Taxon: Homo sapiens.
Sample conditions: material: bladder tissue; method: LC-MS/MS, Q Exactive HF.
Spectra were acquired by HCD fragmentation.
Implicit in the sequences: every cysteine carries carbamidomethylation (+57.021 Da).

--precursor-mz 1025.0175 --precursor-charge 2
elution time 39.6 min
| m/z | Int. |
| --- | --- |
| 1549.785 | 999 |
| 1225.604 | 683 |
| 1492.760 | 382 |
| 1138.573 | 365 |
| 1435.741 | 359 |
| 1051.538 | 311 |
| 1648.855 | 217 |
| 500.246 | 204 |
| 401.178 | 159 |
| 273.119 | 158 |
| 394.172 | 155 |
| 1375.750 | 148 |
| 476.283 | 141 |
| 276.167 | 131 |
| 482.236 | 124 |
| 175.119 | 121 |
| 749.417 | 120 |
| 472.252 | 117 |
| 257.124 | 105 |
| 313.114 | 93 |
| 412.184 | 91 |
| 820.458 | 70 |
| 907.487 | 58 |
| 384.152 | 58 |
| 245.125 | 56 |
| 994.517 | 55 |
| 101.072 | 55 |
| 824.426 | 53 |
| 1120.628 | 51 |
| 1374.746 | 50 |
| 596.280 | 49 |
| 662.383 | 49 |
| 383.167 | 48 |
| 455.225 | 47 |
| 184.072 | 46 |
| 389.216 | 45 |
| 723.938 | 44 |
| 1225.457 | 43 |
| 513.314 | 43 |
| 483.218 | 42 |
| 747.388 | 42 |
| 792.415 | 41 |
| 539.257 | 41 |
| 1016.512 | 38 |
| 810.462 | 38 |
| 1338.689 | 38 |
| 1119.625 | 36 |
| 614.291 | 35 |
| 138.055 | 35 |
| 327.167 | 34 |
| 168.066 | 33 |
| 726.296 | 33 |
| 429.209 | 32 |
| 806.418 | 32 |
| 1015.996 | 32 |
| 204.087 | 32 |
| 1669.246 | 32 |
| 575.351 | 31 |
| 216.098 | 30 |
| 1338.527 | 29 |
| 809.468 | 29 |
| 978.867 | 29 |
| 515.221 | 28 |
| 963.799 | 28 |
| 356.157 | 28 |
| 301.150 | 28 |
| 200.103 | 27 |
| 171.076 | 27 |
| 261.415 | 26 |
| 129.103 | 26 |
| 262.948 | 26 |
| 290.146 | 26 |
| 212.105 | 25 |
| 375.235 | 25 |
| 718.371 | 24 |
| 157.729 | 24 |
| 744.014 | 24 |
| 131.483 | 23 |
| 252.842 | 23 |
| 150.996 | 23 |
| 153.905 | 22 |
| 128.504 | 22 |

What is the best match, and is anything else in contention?
GSGAQVGGPISSGSSASSVTVTR
Confidence: 0.99

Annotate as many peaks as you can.
1549.785 y17, 1225.604 y13, 1492.760 y16, 1138.573 y12, 1435.741 y15, 1051.538 y11, 1648.855 y18, 500.246 b6, 401.178 b5, 273.119 b4, 476.283 y4, 276.167 y2, 482.236 b6-H2O, 175.119 y1, 749.417 y7, 472.252 a6, 257.124 internal GAQ, 820.458 y8, 907.487 y9, 384.152 b5-NH3, 245.125 a4, 994.517 y10, 101.072 imm. Q, 824.426 b10, 596.280 b8-H2O, 662.383 y6, 383.167 b5-H2O, 184.072 b3-H2O, 483.218 b6-NH3, 539.257 b7-H2O, 1338.689 y14, 614.291 b8, 806.418 b10-H2O, 575.351 y5, 216.098 internal SGA, 200.103 internal AQ, 212.105 internal GGP, 375.235 y3, 718.371 y15²⁺

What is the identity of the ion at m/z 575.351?
At m/z 575.351 the ion is y5, which denotes the last 5 residues (VTVTR), charge 1+.

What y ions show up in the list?
y1, y2, y3, y4, y5, y6, y7, y8, y9, y10, y11, y12, y13, y14, y15, y16, y17 and y18.

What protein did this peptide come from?
Prelamin-A/C (LMNA, P02545), residues 602 to 624.

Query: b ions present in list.
b4, b5, b6, b8 and b10.